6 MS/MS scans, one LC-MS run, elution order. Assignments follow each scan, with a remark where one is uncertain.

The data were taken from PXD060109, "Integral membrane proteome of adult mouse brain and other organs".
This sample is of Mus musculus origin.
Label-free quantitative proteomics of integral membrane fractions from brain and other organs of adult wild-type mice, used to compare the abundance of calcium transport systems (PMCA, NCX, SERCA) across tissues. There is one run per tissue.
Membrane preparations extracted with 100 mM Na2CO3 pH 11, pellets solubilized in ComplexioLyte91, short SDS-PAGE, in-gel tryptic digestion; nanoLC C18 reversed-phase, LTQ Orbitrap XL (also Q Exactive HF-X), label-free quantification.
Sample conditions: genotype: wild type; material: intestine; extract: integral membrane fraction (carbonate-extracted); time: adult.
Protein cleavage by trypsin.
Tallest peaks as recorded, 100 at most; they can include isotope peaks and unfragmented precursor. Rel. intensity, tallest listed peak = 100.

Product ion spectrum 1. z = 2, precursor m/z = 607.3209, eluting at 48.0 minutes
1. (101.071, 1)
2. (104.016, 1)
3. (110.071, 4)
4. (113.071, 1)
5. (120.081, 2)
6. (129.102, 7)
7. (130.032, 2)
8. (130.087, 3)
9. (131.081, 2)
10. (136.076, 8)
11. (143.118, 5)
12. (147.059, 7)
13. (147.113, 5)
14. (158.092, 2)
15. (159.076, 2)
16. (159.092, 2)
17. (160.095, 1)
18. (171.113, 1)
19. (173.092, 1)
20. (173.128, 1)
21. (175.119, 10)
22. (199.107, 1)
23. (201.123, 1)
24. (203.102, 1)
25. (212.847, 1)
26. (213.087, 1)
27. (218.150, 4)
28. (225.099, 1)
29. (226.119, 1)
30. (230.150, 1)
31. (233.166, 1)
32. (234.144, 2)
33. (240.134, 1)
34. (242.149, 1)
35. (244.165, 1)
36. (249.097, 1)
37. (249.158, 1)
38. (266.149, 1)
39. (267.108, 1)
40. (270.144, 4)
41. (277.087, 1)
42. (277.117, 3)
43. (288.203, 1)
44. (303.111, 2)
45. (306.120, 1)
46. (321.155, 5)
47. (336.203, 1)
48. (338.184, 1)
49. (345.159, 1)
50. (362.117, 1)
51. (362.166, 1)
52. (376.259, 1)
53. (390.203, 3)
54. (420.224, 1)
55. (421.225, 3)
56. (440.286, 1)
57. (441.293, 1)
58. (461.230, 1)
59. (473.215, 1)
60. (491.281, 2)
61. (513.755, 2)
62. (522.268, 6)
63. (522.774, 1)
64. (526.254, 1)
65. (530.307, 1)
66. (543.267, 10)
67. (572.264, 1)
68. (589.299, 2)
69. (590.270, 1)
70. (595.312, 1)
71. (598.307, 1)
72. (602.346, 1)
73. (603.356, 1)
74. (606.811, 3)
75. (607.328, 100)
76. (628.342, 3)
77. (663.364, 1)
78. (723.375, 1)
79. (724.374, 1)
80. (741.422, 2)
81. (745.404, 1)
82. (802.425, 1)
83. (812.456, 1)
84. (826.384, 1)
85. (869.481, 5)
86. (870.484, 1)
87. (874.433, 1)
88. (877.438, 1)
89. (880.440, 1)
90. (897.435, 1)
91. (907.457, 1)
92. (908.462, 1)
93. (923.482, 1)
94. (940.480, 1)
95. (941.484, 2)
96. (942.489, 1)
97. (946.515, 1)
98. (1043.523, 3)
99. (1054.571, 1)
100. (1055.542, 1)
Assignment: GLC(pam)GAIHSSVAK (90%)
Chemical formula: C51H88N16O16S
Source protein: ATP synthase F(1) complex subunit gamma, mitochondrial (Atp5f1c, Q91VR2)
Organism: Mus musculus
Residues whose order the peaks leave open: G1-L2
Identified fragments:
  147.113 y1
  218.150 y2
  491.281 y5
  628.342 y6
  741.422 y7
  812.456 y8
  869.481 y9
  1043.523 y10
  522.268 y10 2+
  171.113 b2
  345.159 b3
  473.215 b5
  897.435 b9
  129.102 y1-H2O
  130.087 y1-NH3
  201.123 y2-NH3
  513.755 y10-NH3 2+
  143.118 a2
  598.307 p-H2O 2+
  242.149 int GAI
  303.111 int C(pam)GA
  338.184 int IHS
  110.071 immonium H
  522.774 y10 2+ iso1
  870.484 y9 iso1

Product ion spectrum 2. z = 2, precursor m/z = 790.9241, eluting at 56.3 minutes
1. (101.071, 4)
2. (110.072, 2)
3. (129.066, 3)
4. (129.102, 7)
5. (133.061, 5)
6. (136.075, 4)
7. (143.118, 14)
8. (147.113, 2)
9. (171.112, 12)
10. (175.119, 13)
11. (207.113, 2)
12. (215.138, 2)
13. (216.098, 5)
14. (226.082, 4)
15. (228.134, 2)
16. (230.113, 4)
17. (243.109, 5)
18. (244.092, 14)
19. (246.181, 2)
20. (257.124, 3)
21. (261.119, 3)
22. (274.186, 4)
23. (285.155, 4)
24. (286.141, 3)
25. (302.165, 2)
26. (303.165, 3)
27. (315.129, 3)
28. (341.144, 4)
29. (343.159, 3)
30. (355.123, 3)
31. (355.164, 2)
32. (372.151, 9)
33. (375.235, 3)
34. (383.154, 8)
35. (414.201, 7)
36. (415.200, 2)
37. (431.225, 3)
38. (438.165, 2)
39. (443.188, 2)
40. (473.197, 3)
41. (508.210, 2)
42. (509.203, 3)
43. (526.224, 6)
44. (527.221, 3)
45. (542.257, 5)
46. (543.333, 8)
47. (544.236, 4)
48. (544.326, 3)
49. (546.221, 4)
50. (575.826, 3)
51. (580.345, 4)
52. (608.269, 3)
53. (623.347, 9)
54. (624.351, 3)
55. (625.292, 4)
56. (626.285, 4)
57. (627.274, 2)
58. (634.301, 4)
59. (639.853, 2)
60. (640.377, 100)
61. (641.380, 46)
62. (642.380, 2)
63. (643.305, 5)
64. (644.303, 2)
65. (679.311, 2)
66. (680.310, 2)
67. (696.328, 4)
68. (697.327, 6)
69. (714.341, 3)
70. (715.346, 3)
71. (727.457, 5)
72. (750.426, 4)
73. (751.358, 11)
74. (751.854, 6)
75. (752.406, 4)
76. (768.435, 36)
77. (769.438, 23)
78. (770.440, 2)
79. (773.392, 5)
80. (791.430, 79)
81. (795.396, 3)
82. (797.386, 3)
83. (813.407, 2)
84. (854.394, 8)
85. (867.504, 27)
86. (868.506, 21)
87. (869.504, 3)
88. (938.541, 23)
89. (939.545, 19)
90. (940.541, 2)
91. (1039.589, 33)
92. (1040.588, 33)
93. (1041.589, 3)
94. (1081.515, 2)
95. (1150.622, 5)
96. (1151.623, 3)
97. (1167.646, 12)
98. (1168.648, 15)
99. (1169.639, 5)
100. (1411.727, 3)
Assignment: AVN(deam)QQTAVQPPATVR (50%) / AVNQ(deam)QTAVQPPATVR (45%)
Localization is not certain.
Source protein: Aminopeptidase N (Anpep, P97449)
Organism: Mus musculus
Identified fragments for the first candidate:
  175.119 y1
  274.186 y2
  375.235 y3
  640.377 y6
  768.435 y7
  867.504 y8
  938.541 y9
  1039.589 y10
  1167.646 y11
  171.112 b2
  286.141 b3
  414.201 b4
  542.257 b5
  643.305 b6
  714.341 b7
  813.407 b8
  623.347 y6-NH3
  750.426 y7-H2O
  1150.622 y11-NH3
  625.292 b6-H2O
  696.328 b7-H2O
  795.396 b8-H2O
  143.118 a2
  216.098 int N(deam)Q-CO
  228.134 int VQ
  230.113 int QT
  244.092 int N(deam)Q
  257.124 int QQ
  343.159 int VN(deam)Q
  372.151 int N(deam)QQ
  473.197 int N(deam)QQT
  101.071 immonium Q
  415.200 b4 iso1
  624.351 y6-NH3 iso1
  641.380 y6 iso1
  642.380 y6 iso2
  644.303 b6 iso1
  715.346 b7 iso1
  769.438 y7 iso1
  770.440 y7 iso2
  868.506 y8 iso1
  869.504 y8 iso2
  939.545 y9 iso1
  940.541 y9 iso2
  1040.588 y10 iso1
  1041.589 y10 iso2
  1151.623 y11-NH3 iso1
  1168.648 y11 iso1

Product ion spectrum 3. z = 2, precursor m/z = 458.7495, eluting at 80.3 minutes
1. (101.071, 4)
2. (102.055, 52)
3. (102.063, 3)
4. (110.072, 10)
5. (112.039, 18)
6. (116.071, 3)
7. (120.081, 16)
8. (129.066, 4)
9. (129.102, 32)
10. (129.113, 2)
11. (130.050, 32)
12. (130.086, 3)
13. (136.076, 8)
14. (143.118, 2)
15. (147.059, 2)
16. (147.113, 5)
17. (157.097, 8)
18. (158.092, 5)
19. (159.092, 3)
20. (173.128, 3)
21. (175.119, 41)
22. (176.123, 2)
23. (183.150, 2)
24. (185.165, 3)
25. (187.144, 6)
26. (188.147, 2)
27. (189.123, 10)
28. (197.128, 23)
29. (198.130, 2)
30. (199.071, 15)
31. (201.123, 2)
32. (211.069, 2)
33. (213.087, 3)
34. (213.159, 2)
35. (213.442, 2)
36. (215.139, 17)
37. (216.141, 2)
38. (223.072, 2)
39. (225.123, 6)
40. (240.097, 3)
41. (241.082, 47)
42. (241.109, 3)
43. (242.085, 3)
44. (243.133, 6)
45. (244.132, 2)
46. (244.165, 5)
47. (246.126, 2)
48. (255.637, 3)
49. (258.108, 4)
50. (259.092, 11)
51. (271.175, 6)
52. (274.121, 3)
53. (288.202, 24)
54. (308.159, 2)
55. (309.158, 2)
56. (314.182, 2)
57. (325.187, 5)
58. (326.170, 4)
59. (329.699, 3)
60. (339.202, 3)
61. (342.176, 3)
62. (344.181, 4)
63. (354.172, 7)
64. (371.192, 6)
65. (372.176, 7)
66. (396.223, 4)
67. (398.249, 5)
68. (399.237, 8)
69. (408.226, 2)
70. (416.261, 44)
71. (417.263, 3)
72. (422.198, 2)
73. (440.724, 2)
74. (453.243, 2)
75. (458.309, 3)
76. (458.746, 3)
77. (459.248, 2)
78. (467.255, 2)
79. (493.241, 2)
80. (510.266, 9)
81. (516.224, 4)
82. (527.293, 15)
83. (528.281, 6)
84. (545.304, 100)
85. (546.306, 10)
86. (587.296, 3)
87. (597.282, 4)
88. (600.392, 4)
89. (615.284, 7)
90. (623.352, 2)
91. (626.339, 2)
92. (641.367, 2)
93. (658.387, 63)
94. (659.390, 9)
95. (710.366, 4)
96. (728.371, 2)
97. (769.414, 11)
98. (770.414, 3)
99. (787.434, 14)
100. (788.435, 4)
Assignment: QELEQLR at M+1 (90%)
Chemical formula: C38H66N12O14
Residues whose order the peaks leave open: none
Identified fragments:
  175.119 y1
  288.202 y2
  416.261 y3
  545.304 y4
  658.387 y5
  329.699 y5 2+
  787.434 y6
  258.108 b2
  371.192 b3
  158.092 y1-NH3
  271.175 y2-NH3
  398.249 y3-H2O
  399.237 y3-NH3
  527.293 y4-H2O
  528.281 y4-NH3
  641.367 y5-NH3
  769.414 y6-H2O
  240.097 b2-H2O
  241.082 b2-NH3
  101.071 a1
  215.139 int EL-CO
  225.123 int EL-H2O
  243.133 int EL
  372.176 int ELE
  102.055 immonium E
  129.113 immonium R
  176.123 y1 iso1
  216.141 int EL-CO iso1
  242.085 b2-NH3 iso1
  417.263 y3 iso1
  546.306 y4 iso1
  659.390 y5 iso1
  770.414 y6-H2O iso1
  788.435 y6 iso1

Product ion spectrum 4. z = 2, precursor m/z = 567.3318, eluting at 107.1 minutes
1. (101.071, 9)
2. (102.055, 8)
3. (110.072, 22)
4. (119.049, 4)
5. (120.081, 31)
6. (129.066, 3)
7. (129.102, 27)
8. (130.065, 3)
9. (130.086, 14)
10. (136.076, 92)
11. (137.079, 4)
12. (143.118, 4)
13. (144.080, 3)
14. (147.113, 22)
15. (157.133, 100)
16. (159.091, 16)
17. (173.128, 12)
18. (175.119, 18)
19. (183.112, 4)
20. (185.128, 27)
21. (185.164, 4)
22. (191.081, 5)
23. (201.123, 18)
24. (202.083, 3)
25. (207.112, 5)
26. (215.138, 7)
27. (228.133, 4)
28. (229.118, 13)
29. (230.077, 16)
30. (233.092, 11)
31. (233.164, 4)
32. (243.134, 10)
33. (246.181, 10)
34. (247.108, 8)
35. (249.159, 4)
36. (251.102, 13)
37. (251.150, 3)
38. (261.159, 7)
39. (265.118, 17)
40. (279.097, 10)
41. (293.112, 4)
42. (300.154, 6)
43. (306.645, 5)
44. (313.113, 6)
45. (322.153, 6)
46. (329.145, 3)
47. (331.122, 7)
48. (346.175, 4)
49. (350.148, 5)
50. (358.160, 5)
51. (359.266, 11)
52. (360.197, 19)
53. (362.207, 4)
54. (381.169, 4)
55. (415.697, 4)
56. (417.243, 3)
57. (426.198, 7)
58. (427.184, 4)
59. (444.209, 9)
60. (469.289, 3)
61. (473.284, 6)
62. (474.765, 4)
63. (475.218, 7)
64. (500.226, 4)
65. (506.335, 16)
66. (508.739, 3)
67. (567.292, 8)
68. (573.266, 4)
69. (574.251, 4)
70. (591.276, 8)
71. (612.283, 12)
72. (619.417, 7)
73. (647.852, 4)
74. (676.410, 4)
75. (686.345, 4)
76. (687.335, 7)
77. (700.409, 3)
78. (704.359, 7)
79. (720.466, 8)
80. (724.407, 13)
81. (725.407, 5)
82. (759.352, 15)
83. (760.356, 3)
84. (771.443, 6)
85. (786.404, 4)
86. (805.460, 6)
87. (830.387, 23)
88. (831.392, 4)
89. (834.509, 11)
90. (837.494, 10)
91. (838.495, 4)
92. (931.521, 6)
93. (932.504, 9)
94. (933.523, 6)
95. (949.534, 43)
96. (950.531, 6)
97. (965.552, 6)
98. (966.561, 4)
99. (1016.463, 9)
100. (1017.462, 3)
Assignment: ALDNTLFLVK (99%)
Chemical formula: C53H88N12O15
Source protein: Aminopeptidase N (Anpep, P97449)
Organism: Mus musculus
Residues whose order the peaks leave open: A1-L2
Identified fragments:
  147.113 y1
  246.181 y2
  359.266 y3
  506.335 y4
  619.417 y5
  720.466 y6
  834.509 y7
  949.534 y8
  185.128 b2
  300.154 b3
  129.102 y1-H2O
  130.086 y1-NH3
  931.521 y8-H2O
  932.504 y8-NH3
  157.133 a2
  313.113 int DNT-H2O
  331.122 int DNT
  362.207 int TLF
  444.209 int LDNT
  120.081 immonium F
  950.531 y8 iso1

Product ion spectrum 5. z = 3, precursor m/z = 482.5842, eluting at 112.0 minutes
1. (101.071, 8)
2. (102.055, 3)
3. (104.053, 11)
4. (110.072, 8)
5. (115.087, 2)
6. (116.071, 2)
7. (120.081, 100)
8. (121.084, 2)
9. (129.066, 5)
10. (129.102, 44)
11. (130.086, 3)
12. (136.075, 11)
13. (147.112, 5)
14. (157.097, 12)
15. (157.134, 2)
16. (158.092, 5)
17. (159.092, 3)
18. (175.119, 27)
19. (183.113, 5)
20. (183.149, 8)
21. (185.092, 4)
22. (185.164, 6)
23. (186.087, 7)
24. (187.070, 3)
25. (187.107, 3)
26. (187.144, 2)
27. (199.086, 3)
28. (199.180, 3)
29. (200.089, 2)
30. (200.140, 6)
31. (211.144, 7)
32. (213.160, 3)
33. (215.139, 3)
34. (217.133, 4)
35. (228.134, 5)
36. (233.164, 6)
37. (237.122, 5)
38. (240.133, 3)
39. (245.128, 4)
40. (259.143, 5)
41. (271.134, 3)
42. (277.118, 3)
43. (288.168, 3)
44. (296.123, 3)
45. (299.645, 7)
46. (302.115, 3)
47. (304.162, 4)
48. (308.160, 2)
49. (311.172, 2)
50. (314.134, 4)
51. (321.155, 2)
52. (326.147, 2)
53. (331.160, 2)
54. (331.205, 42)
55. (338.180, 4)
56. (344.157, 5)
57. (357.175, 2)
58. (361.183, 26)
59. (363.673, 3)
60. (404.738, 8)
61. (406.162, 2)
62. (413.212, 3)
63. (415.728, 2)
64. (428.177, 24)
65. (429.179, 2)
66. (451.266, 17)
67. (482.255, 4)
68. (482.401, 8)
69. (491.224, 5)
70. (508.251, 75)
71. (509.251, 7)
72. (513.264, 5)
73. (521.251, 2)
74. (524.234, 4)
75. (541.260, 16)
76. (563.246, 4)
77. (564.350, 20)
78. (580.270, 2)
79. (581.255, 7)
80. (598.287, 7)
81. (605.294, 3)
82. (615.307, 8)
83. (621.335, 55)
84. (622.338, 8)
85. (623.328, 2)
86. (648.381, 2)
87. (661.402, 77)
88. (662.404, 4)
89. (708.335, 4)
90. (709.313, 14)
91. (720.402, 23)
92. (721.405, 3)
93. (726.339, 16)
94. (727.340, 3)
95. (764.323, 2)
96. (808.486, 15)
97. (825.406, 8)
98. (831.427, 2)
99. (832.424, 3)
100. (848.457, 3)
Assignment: PSENLGQVLFGER (99%)
Chemical formula: C63H100N18O21
Source protein: Transmembrane 9 superfamily member 2 (Tm9sf2, P58021)
Organism: Mus musculus
Residues whose order the peaks leave open: P1-S2
Identified fragments:
  175.119 y1
  304.162 y2
  361.183 y3
  508.251 y4
  621.335 y5
  311.172 y5 2+
  720.402 y6
  848.457 y7
  185.092 b2
  314.134 b3
  428.177 b4
  541.260 b5
  598.287 b6
  726.339 b7
  825.406 b8
  158.092 y1-NH3
  344.157 y3-NH3
  491.224 y4-NH3
  831.427 y7-NH3
  415.728 y7-H2O 2+
  296.123 b3-H2O
  524.234 b5-NH3
  580.270 b6-H2O
  581.255 b6-NH3
  708.335 b7-H2O
  709.313 b7-NH3
  157.097 a2
  513.264 a5
  185.164 int VL-CO
  186.087 int GQ
  187.070 int GE
  200.140 int NL-CO
  213.160 int VL
  228.134 int NL
  357.175 int ENL
  413.212 int NLGQ
  101.071 immonium Q
  102.055 immonium E
  120.081 immonium F
  121.084 immonium F iso1
  429.179 b4 iso1
  509.251 y4 iso1
  622.338 y5 iso1
  721.405 y6 iso1
  727.340 b7 iso1

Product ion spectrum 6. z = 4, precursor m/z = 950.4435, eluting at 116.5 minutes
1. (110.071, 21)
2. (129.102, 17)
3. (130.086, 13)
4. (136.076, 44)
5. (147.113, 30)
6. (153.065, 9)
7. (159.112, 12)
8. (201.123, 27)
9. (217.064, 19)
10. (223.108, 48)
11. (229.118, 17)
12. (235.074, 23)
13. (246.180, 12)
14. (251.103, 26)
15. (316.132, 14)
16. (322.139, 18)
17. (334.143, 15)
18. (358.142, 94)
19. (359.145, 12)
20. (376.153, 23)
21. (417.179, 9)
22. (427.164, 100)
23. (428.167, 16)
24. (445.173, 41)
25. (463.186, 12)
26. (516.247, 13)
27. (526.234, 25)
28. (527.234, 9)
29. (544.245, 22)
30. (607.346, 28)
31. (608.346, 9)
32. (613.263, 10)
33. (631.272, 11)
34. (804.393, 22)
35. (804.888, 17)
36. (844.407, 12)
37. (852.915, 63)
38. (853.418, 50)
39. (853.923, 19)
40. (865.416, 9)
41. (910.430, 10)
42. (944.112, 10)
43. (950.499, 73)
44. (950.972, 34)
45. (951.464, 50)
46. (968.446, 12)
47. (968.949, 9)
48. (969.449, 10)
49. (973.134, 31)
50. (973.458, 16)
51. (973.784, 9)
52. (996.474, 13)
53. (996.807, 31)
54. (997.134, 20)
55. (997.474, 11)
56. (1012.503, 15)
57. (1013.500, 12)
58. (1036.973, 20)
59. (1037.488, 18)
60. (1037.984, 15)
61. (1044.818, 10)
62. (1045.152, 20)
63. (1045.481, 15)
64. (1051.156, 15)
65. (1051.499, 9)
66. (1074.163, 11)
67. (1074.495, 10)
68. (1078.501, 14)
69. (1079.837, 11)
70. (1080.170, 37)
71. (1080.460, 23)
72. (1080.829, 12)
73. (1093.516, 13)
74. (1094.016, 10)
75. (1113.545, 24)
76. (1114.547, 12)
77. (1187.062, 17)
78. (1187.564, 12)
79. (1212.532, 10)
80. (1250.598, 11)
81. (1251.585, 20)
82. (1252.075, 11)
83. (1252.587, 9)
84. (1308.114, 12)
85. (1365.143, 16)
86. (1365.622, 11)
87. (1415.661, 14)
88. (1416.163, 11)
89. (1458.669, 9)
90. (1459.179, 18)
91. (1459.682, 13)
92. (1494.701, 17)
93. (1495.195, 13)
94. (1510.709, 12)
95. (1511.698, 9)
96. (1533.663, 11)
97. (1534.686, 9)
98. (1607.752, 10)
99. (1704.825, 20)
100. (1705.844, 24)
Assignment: EVM(ox)SVSYASTNLEWLHGC(pam)PPPYHTFEEPTYVK (75%)
Identified fragments:
  147.113 y1
  246.180 y2
  607.346 y5
  865.416 y7
  1012.503 y8
  1113.545 y9
  1250.598 y10
  1510.709 y12
  1607.752 y13
  804.393 y13 2+
  1704.825 y14
  852.915 y14 2+
  968.446 y16 2+
  1036.973 y17 2+
  1093.516 y18 2+
  1458.669 y24 2+
  996.474 y25 3+
  1079.837 y27 3+
  229.118 b2
  376.153 b3
  463.186 b4
  129.102 y1-H2O
  130.086 y1-NH3
  844.407 y14-NH3 2+
  358.142 b3-H2O
  445.173 b4-H2O
  544.245 b5-H2O
  631.272 b6-H2O
  201.123 a2
  217.064 int M(ox)S-H2O
  223.108 int SY-CO
  235.074 int M(ox)S
  251.103 int SY
  316.132 int VM(ox)S-H2O
  322.139 int SYA
  334.143 int VM(ox)S
  110.071 immonium H
  136.076 immonium Y
  359.145 b3-H2O iso1
  608.346 y5 iso1
  804.888 y13 2+ iso1
  853.418 y14 2+ iso1
  853.923 y14 2+ iso2
  968.949 y16 2+ iso1
  969.449 y16 2+ iso2
  996.807 y25 3+ iso1
  997.134 y25 3+ iso2
  997.474 y25 3+ iso3
  1013.500 y8 iso1
  1080.170 y27 3+ iso1
  1094.016 y18 2+ iso1
  1114.547 y9 iso1
  1459.179 y24 2+ iso1
  1459.682 y24 2+ iso2